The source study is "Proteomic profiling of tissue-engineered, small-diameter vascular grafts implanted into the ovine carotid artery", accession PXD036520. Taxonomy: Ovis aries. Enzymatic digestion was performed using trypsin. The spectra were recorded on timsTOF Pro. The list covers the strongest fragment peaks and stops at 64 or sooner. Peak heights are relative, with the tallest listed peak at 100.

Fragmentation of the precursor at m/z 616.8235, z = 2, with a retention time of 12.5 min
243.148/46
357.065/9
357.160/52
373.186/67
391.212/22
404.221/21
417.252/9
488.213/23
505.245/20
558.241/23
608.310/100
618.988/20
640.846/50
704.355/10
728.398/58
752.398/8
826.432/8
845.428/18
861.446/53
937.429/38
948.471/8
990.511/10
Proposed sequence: NKFDPNLTQR
Estimated probability: 90%
Runners-up: none found
Matched intensity: 51%
Neutral mass: 1231.632 Da
Order not shown by the fragments: N1-K2, F3-D4, P5-L7, T8-R10
Marked peaks: 243.148 [b2], 373.186 [b3-NH3], 404.221 [y3], 488.213 [b4-NH3], 505.245 [b4], 608.310 [precursor-NH3++], 728.398 [y6], 990.511 [y8]